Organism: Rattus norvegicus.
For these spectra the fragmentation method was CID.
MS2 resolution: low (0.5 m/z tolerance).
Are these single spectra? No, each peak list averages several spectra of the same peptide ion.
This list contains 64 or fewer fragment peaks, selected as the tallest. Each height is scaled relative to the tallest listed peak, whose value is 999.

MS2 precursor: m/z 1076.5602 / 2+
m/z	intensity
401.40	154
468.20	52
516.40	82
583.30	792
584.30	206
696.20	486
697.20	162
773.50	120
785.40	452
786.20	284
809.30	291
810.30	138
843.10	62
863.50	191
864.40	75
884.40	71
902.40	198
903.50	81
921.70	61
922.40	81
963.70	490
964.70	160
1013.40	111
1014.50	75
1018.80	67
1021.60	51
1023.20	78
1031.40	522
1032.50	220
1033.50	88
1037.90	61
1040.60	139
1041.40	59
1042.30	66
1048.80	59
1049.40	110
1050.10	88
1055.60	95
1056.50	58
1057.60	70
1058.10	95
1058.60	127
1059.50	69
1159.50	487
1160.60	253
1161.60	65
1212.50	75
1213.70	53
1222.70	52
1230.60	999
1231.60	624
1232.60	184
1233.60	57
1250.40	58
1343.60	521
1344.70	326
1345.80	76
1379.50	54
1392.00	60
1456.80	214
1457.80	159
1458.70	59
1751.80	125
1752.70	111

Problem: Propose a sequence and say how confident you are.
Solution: Q[Gln->pyro-Glu]DLQDLLIAKEEQEDLLR (firm)

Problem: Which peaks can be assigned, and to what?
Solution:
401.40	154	y3
468.20	52	b4
516.40	82	y4
583.30	792	b5
584.30	206	b5 M+1
696.20	486	b6
697.20	162	b6 M+1
773.50	120	y6
785.40	452	y13^2
786.20	284	?
809.30	291	b7
810.30	138	b7 M+1
843.10	62	y14^2
863.50	191	?
864.40	75	?
884.40	71	y7-H2O
902.40	198	y7
903.50	81	y7 M+1
921.70	61	?
922.40	81	b8
963.70	490	y16^2
964.70	160	?
1013.40	111	y8-H2O
1014.50	75	?
1018.80	67	?
1021.60	51	?
1023.20	78	?
1031.40	522	y8
1032.50	220	y8 M+1
1033.50	88	?
1037.90	61	?
1040.60	139	?
1041.40	59	?
1042.30	66	?
1048.80	59	?
1049.40	110	?
1050.10	88	?
1055.60	95	?
1056.50	58	?
1057.60	70	?
1058.10	95	?
1058.60	127	?
1059.50	69	?
1159.50	487	y9
1160.60	253	y9 M+1
1161.60	65	?
1212.50	75	y10-H2O
1213.70	53	y10-H2O M+1
1222.70	52	?
1230.60	999	y10
1231.60	624	y10 M+1
1232.60	184	?
1233.60	57	?
1250.40	58	?
1343.60	521	y11
1344.70	326	y11 M+1
1345.80	76	?
1379.50	54	b12
1392.00	60	?
1456.80	214	y12
1457.80	159	y12 M+1
1458.70	59	?
1751.80	125	b15
1752.70	111	b15 M+1

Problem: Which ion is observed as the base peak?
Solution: The peak at m/z 1230.60 is y10: the last 10 residues (AKEEQEDLLR), charge 1+.

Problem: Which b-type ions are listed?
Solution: b4, b5, b6, b7, b8, b12 and b15.

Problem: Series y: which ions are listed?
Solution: y3, y4, y6, y7, y8, y9, y10, y11, y12, y13, y14 and y16.

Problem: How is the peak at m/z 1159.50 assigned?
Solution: m/z 1159.50: y9, the last 9 residues (KEEQEDLLR), charge 1+.